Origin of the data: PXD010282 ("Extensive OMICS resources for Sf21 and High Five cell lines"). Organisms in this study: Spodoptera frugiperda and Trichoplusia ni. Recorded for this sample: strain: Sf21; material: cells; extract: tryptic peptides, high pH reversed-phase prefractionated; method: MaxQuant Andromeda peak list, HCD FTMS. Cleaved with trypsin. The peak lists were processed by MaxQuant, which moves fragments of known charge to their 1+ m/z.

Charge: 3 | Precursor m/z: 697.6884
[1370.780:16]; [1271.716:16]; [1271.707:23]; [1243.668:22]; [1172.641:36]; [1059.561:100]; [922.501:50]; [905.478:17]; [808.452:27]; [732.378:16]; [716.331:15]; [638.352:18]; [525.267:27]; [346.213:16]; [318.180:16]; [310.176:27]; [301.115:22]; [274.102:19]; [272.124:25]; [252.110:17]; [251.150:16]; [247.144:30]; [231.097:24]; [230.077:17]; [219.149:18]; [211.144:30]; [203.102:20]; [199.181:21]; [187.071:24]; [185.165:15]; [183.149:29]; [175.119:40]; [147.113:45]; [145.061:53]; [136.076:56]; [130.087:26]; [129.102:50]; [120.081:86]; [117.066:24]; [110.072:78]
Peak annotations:
m/z 147.113: y1 +K
m/z 310.176: y2 +Y
m/z 525.267: y4 +TN
m/z 638.352: y5 +I
m/z 808.452: y7 +GI
m/z 922.501: y8 +N
m/z 1059.561: y9 +H
m/z 1172.641: y10 +I
m/z 1271.707: y11 +V
m/z 1370.780: y12 +V
m/z 145.061: b2 +SG
m/z 274.102: b3 +E
m/z 129.102: y1-18
m/z 130.087: y1-17
m/z 905.478: y8-17
m/z 117.066: a2
m/z 187.071: internal GE
m/z 219.149: internal FV-28
m/z 230.077: internal DN
m/z 247.144: internal FV
m/z 251.150: internal IH
m/z 252.110: internal HN
m/z 301.115: internal DNA
m/z 318.180: internal AFV
m/z 346.213: internal FVV
m/z 110.072: H immonium
m/z 120.081: F immonium
m/z 136.076: Y immonium
Sequence: SGEDNAFVVIHNGIITNYK
How sure: confident
Not ruled out: none close
Modifications: none; Calculated monoisotopic mass: 2090.0433 Da; Precursor error: +0.0 ppm; Explained intensity: 78%; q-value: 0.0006